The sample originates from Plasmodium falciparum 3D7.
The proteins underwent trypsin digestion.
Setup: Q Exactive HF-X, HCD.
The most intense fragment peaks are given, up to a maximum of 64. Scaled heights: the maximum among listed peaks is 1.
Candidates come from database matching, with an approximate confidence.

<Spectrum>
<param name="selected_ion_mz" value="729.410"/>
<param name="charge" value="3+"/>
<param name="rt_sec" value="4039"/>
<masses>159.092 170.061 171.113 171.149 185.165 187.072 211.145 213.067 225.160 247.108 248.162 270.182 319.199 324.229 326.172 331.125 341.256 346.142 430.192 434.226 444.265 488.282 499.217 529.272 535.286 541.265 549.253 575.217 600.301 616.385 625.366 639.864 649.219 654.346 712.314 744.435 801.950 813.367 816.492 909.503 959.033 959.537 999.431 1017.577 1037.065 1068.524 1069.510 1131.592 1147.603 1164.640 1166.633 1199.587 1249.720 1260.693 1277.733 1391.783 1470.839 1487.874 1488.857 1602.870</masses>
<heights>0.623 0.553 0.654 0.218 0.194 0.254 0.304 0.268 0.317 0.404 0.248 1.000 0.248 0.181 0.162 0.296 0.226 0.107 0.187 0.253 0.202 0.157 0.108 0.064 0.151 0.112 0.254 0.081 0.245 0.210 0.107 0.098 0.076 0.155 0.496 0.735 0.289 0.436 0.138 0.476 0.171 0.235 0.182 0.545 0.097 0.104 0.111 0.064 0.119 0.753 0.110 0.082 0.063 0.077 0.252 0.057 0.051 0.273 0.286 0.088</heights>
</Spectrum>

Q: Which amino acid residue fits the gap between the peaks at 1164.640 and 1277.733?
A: Subtraction gives 113.093, which matches the residue mass of leucine or isoleucine (L/I) (113.084).

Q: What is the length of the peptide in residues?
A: Its length is 20 residues.

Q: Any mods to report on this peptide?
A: None.

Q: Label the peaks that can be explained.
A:
488.28  y4
616.39  y5 +K
816.49  y7 +SI
1017.58  y9 +SN
1164.64  y10 +F
1277.73  y11 +L
1487.87  y13 +PL
744.44  y13²⁺
1602.87  y14 +D
801.95  y14²⁺
959.03  y17²⁺ +VSQ
1037.07  y19²⁺ +GV
171.11  b2 +IG
270.18  b3 +V
909.50  b9
1147.60  y10-NH3
1260.69  y11-NH3
1470.84  y13-NH3
211.15  internal-PL
324.23  internal-PLL
326.17  internal-DPL
331.13  internal-SQD
430.19  internal-VSQD
959.54  y17²⁺ M+1

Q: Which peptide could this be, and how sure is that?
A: IGVVSQDPLLFSNSIKNNIK (secure)

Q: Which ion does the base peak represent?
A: m/z 270.182 is b3: the first 3 residues (IGV), charge 1+.

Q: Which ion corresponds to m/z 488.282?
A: The peak at m/z 488.282 is the ion y4, which here means the last 4 residues (NNIK), charge 1+.